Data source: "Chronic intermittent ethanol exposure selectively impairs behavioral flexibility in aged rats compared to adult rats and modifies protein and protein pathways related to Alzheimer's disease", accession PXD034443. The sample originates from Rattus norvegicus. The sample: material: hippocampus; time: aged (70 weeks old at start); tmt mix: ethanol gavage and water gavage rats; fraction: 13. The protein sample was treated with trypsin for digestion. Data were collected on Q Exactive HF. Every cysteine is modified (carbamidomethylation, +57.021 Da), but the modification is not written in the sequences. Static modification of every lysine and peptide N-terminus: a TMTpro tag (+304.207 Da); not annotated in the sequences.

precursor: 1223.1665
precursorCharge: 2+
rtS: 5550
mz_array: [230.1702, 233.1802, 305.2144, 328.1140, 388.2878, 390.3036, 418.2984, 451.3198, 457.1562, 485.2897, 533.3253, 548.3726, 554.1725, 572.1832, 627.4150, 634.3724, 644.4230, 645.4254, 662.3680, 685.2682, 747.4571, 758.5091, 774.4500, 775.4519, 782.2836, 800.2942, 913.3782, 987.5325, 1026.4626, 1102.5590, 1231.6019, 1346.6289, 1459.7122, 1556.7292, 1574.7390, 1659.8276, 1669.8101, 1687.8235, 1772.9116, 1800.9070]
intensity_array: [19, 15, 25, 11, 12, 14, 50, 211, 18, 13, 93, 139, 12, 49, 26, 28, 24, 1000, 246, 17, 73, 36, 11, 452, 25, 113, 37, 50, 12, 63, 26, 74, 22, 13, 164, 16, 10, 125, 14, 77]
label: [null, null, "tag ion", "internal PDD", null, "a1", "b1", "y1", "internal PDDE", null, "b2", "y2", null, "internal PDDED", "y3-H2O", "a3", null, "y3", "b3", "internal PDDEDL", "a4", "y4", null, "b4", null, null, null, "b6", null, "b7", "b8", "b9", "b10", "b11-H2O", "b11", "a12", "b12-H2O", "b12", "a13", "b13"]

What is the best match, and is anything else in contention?
LDEIPDDEDLDLIPPK
Probability: 99%

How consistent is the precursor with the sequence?
From the calculated m/z, 1223.1664, an error of 0.0 ppm follows.